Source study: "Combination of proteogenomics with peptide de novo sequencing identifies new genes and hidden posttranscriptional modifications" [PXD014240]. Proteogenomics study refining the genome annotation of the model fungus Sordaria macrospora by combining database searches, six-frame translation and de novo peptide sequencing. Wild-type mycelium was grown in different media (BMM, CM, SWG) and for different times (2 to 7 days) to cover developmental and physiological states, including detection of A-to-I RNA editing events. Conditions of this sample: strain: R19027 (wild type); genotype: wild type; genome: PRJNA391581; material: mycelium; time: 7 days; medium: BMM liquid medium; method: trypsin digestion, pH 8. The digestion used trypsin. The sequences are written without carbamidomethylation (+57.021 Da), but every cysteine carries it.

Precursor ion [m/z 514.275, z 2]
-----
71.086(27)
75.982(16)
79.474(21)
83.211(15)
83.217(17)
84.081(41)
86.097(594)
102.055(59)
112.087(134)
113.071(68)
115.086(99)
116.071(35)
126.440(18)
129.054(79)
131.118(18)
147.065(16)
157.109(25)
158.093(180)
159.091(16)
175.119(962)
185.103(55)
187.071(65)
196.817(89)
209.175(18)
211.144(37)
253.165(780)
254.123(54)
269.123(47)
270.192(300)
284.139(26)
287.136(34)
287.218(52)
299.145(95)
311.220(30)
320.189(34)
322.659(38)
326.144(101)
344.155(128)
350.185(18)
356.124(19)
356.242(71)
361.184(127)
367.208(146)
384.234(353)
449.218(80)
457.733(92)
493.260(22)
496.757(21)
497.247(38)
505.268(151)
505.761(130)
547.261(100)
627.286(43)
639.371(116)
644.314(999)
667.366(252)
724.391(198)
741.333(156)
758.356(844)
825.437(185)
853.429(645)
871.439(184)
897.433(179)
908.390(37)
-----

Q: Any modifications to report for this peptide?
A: No, none.

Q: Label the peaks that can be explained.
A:
175.12 y1
361.18 y3
547.26 y4
644.31 y5
322.66 y5^2
758.36 y6
457.73 y7^2
270.19 b2
384.23 b3
667.37 b5
724.39 b6
853.43 b7
157.11 y1-H2O
158.09 y1-NH3
287.14 y2-NH3
344.16 y3-NH3
627.29 y5-NH3
741.33 y6-NH3
897.43 y7-NH3
449.22 y7-NH3^2
253.17 b2-NH3
367.21 b3-NH3
356.24 a3
639.37 a5
825.44 a7
505.27 p-H2O^2
505.76 p-NH3^2
187.07 int(GE)
284.14 int(PW)
86.10 imm(L/I)
102.06 imm(E)
112.09 imm(R-NH3)
159.09 imm(W)

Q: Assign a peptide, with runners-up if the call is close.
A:
1) IRNPWGER, 99%

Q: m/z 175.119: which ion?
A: m/z 175.119 is labelled y1, which refers to the last residue (R), charge 1+.

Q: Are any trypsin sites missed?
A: The count is 1, after R2.

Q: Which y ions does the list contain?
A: y1, y3, y4, y5, y6 and y7.

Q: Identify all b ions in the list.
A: b2, b3, b5, b6 and b7.